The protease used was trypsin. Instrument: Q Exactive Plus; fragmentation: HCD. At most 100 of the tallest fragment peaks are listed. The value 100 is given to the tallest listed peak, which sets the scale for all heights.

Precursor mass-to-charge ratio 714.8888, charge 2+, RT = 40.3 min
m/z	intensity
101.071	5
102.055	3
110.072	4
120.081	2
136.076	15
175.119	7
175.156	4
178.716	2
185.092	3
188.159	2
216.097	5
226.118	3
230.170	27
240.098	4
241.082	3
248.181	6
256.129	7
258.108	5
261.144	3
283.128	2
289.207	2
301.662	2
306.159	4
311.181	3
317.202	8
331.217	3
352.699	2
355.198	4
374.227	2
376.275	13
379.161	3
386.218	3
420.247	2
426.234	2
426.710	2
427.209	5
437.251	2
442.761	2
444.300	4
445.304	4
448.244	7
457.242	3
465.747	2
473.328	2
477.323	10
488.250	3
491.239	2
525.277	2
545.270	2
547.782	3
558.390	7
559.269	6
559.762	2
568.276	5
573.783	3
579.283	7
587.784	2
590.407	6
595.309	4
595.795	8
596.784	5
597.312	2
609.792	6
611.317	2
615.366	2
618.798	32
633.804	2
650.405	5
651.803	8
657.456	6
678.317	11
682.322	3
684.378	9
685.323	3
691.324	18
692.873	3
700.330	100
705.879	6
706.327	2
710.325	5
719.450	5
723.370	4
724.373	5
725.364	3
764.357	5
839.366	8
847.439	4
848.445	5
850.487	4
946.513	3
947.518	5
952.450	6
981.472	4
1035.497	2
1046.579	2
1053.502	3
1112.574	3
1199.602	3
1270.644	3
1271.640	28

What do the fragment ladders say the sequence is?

Converting the precursor at m/z 714.8888 (2+) to neutral mass gives 1427.763 Da.

y-ion ladder, read starting at the C-terminus, from H2O plus a proton (19.018):
y1 376.275: +357.257 = K(+229.16)
y2 477.323: +101.048 = T
y3 590.407: +113.084 = L/I
y4 719.450: +129.043 = E
y5 850.487: +131.037 = M
y7 1112.574: +262.087 = tentatively D + F, or M + M, order unknown
Gap from the last y ion to MH+: 316.20 = S with the terminal +229.16

b ions read from the N-terminal end; the starting point is a proton (1.007):
b1 317.202: +316.195 = S with the terminal +229.16
b2 448.244: +131.042 = M
b3 579.283: +131.039 = M
b4 710.325: +131.042 = M
b5 839.366: +129.041 = E
b6 952.450: +113.084 = L/I
b7 1053.502: +101.052 = T
What is left from the last b ion to MH+ less water: 357.26 = K(+229.16)

The peptide matched here is [TMT6plex]-SMMMELTK[TMT6plex]; its mass is calculated as 1427.759 Da. Caveat: nothing in these steps tells L from I.

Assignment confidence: secure
Fragment assignments: 102.055: imm(E), 230.170: whole tag, 289.207: a1, 317.202: b1, 376.275: y1, 420.247: a2, 448.244: b2, 477.323: y2, 547.782: y7-18(2+), 579.283: b3, 590.407: y3, 705.879: p-18(2+), 710.325: b4, 719.450: y4, 839.366: b5, 850.487: y5, 952.450: b6, 1053.502: b7, 1112.574: y7
Probably co-isolated: [TMT6plex]-M[Oxidation]FAQEQLVVYPAQGVGR [z=3] - 175.119: y1, 595.309: b3, 684.378: y7, 723.370: b4, 847.439: y8, 946.513: y9